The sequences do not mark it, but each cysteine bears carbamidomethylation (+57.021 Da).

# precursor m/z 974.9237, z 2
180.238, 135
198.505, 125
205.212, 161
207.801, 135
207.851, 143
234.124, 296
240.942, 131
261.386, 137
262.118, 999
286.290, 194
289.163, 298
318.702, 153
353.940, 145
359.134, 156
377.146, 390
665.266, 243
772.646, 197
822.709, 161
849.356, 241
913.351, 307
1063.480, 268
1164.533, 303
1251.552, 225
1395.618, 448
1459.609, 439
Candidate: NFDIGSSTTLTM[+15.9949]CTDNR (highly likely, 90%)
Molecular formula: C77H125N23O32S2 | Monoisotopic mass: 1947.8302 Da | Intensity explained: 68% | Cleavages seen: 6 of 16 | Protein match: Two component regulator three Y domain protein (Fjoh_0602, A5FMD2) | Order taken from the database: N1-F2, G5-L10, T11-M12, C13-D15, N16-R17
Identified fragments:
289.163 y(2)
665.266 y(5)
913.351 y(7)
1459.609 y(13)
262.118 b(2)
377.146 b(3)
849.356 y(7)-64
1063.480 y(9)-64
1164.533 y(10)-64
1395.618 y(13)-64
359.134 b(3)-18
234.124 a(2)

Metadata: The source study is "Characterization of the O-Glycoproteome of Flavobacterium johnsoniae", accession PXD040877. Sampled organism(s): Flavobacterium johnsoniae UW101. Recorded for this sample: strain: UW101; extract: SDS-PAGE gel bands, trypsin digest. Protein digestion was performed with trypsin. Spectrometer: Orbitrap Fusion Lumos.